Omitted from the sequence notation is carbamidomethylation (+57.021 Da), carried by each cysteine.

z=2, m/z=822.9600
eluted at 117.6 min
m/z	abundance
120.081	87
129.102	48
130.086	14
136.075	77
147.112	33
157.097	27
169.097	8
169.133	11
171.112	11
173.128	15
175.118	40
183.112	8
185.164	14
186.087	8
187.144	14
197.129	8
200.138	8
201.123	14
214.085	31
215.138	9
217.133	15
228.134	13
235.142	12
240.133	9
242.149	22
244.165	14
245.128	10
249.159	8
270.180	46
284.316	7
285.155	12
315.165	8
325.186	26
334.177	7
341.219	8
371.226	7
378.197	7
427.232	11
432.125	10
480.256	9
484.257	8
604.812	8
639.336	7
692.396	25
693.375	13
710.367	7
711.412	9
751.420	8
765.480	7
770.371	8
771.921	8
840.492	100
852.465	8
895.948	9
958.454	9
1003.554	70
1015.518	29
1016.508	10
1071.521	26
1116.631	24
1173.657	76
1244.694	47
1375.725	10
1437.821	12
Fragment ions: {"y_1 +R": 175.12, "y_7": 840.49, "y_8 +Y": 1003.55, "y_9 +L": 1116.63, "y_10 +G": 1173.66, "y_11 +A": 1244.69, "y_12 +M": 1375.73, "b_2 +GV": 157.10, "b_3 +L": 270.18, "b_10": 1016.51, "a_2": 129.10, "internal GL": 171.11, "internal NL-28": 200.14, "internal NL": 228.13, "internal AGL": 242.15, "internal PNL": 325.19, "internal GLY": 334.18, "internal NLI": 341.22, "imm Y": 136.08}
ID: GVLMAGLYPNLIQ(+0.98)VR
How sure: low, 50%
Not ruled out: GVLMAGLYPN(+0.98)LIQVR - low, 45%
These differ only in where the modification sits.
Source protein: ATP-dependent RNA helicase DHX30 (DHX30, Q7L2E3)
Taxon: Homo sapiens

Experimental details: Material from Homo sapiens was analysed. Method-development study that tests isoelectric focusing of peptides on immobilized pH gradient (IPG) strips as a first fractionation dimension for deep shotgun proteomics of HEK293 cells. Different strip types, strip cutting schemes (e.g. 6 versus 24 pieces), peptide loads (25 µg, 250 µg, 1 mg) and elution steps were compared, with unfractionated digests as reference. The sample: run type: fraction series; strain: HEK293; material: cells; dose: 1 mg peptide; fraction: 06. Digestion enzyme: trypsin. The method of fragmentation was HCD.